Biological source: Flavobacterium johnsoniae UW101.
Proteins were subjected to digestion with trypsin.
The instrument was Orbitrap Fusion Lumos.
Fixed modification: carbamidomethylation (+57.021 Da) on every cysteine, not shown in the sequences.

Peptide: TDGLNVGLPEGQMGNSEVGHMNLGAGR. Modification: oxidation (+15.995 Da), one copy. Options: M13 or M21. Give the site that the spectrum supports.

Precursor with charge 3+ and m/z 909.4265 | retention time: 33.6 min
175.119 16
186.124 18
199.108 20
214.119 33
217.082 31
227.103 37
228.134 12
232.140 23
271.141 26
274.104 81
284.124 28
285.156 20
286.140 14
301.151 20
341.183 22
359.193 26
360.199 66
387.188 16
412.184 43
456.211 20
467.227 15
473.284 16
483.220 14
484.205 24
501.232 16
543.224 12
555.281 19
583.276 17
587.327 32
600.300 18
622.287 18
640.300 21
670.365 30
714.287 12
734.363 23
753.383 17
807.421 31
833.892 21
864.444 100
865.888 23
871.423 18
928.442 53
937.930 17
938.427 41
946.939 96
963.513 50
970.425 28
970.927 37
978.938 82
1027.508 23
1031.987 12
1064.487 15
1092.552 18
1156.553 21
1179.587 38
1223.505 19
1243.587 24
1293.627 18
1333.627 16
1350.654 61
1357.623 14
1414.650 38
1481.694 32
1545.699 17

TDGLNVGLPEGQMGNSEVGHM(+15.99)NLGAGR, with M21 as the site. The evidence from y9 at 928.442, y12 at 1243.587 and y14 at 1414.650 fits M21 and not M13.

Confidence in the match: secure
Fragment annotation: 175.119: y1 | 186.124: internal-NV-28 | 199.108: internal-PE-28 | 214.119: internal-NV | 217.082: b2 | 227.103: internal-PE | 228.134: internal-LN | 232.140: y2 | 271.141: internal-NVG | 274.104: b3 | 284.124: internal-PEG | 285.156: internal-GLN | 286.140: internal-DGL | 359.193: a4 | 360.199: y4 | 387.188: b4 | 412.184: internal-PEGQ | 456.211: y9-17^2+ | 473.284: y5 | 483.220: b5-18 | 484.205: b5-17 | 501.232: b5 | 543.224: internal-PEGQM | 583.276: b6-17 | 587.327: y6 | 600.300: b6 | 640.300: b7-17 | 670.365: y7-64 | 734.363: y7 | 753.383: b8-17 | 807.421: y8-64 | 833.892: y17-64^2+ | 864.444: y9-64 | 865.888: y17^2+ | 871.423: y8 | 928.442: y9 | 946.939: y19-64^2+ | 963.513: y10-64 | 970.425: y19-17^2+ | 970.927: y19-17^2+ isotope | 978.938: y19^2+ | 1027.508: y10 | 1092.552: y11-64 | 1156.553: y11 | 1179.587: y12-64 | 1243.587: y12 | 1293.627: y13-64 | 1350.654: y14-64 | 1357.623: y13 | 1414.650: y14 | 1481.694: y15-64 | 1545.699: y15